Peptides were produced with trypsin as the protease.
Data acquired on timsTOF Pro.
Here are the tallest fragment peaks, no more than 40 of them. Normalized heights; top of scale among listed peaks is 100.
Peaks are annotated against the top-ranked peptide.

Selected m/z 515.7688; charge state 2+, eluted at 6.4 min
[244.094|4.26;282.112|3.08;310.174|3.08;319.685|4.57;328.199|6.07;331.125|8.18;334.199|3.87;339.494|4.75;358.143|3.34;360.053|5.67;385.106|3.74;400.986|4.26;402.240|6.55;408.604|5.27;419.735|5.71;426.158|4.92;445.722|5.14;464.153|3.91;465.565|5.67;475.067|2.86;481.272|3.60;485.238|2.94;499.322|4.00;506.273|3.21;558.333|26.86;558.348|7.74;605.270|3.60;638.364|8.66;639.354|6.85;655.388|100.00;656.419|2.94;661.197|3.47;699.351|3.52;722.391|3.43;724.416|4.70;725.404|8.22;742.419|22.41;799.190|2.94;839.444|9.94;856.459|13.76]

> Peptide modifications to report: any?
Modifications to report: none.

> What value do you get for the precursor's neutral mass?
Using (m/z − 1.00728) × 2, the mass is 1029.523 Da.

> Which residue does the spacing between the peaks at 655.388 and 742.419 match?
Gap of 87.031 observed, consistent with residue mass 87.032 for serine (S).

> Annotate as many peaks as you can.
655.388 [y6], 558.333 [y5], 742.419 [y7], 856.459 [y8], 839.444 [y8-NH3], 638.364 [y6-NH3], 402.240 [y3], 328.199 [y6^2], 419.735 [y8-H2O^2], 724.416 [y7-H2O], 319.685 [y6-NH3^2], 481.272 [internal-PGVQV]

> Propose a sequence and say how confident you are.
SSNSPGVQVR
Confidence in the match: very strong, 99%

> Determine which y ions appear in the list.
y3, y5, y6, y7 and y8.

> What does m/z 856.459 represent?
mz=856.459; ion=y8; description=the last 8 residues (NSPGVQVR), charge 1+

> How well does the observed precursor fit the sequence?
The error is +2.6 ppm, given a calculated m/z of 515.7674.